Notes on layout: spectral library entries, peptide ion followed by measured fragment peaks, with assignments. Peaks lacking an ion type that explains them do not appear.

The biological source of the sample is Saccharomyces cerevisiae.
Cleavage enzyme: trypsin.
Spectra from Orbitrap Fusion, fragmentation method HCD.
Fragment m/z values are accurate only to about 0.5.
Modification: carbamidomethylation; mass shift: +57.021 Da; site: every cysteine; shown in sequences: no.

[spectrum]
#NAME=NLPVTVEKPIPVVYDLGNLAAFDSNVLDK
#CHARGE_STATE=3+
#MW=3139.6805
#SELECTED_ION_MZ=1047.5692
mass/charge RA label
136.1 119 imm(Y)
147.1 147 y(1)+
200.2 899 a(2)+
228.1 393 b(2)+
262.1 310 y(2)+
325.1 162 b(3)+
357.2 121 y(3)-H2O+
375.2 396 y(3)+
376.1 98 y(3)+ isotope
424.3 130 b(4)+
474.3 156 y(4)+
507.3 89 b(5)-H2O+
525.3 129 b(5)+
588.2 159 y(5)+
624.3 104 b(6)+
644.4 96 b(12)++
675.4 310 y(6)+
694.1 146 b(13)++
753.4 108 b(7)+
775.7 154 b(14)++
790.4 372 y(7)+
791.4 168 y(7)+ isotope
917.9 231 b(17)++
937.4 590 y(8)+
938.5 311 y(8)+ isotope
975.3 140 b(18)++
1008.4 783 y(9)+
1009.5 491 y(9)+ isotope
1031.8 520 b(19)++
1079.5 999 y(10)+
1080.5 584 y(10)+ isotope
1091.6 259 b(10)+
1092.6 127 b(10)+ isotope
Confidence in the match: 0.99

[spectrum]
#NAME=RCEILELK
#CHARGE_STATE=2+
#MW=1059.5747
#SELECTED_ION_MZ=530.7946
mass/charge RA label
129.1 338 a(1)+
147.1 388 y(1)+
242.2 41 y(2)-H2O+
260.2 523 y(2)+
371.2 58 y(3)-H2O+
389.2 33 y(3)+
446.2 75 b(3)+
542.3 30 b(4)-NH3+
559.2 117 b(4)+
615.3 40 y(5)+
672.4 206 b(5)+
673.2 75 b(5)+ isotope
773.3 119 a(6)+
784.3 69 b(6)-NH3+
801.4 999 b(6)+
802.4 335 b(6)+ isotope
886.5 86 y(7)-H2O+ or a(7)+
914.5 278 b(7)+
915.5 93 b(7)+ isotope
Confidence in the match: 0.95

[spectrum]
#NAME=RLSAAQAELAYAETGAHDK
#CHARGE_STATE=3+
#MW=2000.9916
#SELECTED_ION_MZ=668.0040
mass/charge RA label
129.1 999 a(1)+ or y(1)-H2O+
136.0 291 imm(Y)
147.1 149 y(1)+
244.1 115 y(2)-H2O+
314.2 114 b(6)++
329.1 71 a(3)+
414.3 248 b(8)++
496.3 124 y(9)++
506.4 132 b(10)++
527.2 78 y(5)+
627.3 143 b(6)+
628.3 269 y(6)+
629.3 86 y(6)+ isotope
661.8 323 p-H2O+++
698.3 200 b(7)+
739.3 79 y(7)-H2O+
757.4 127 y(7)+
827.4 539 b(8)+
828.4 514 y(8)+
829.3 134 y(8)+ isotope
940.5 110 b(9)+
941.6 80 b(9)+ isotope
991.4 275 y(9)+
992.5 171 y(9)+ isotope
1011.5 214 b(10)+
1012.5 109 b(10)+ isotope
1062.5 198 y(10)+
1063.4 94 y(10)+ isotope
Confidence in the match: 0.99

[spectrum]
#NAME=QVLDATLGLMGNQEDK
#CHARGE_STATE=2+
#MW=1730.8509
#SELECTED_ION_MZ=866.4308
mass/charge RA label
129.1 175 y(1)-H2O+
147.1 121 y(1)+
200.1 670 a(2)+
210.1 201 b(2)-H2O+
228.1 436 b(2)+
262.1 193 y(2)+
324.1 208 b(3)-NH3+
341.1 230 b(3)+
373.1 118 y(3)-H2O+
391.2 146 y(3)+
438.3 194 b(4)-H2O+
439.2 221 b(4)-NH3+
509.2 118 b(5)-H2O+
510.2 149 b(5)-NH3+
527.3 148 b(5)+
610.3 113 b(6)-H2O+
611.2 140 b(6)-NH3+
628.3 156 b(6)+
633.2 144 y(5)+
690.2 445 y(6)+
691.2 112 y(6)+ isotope
723.3 144 b(7)-H2O+
821.3 375 y(7)+
822.3 147 y(7)+ isotope
857.7 731 p-H2O++
934.4 227 y(8)+
991.4 999 y(9)+
992.4 443 y(9)+ isotope
1104.5 319 y(10)+
1105.5 202 y(10)+ isotope
Confidence in the match: 0.99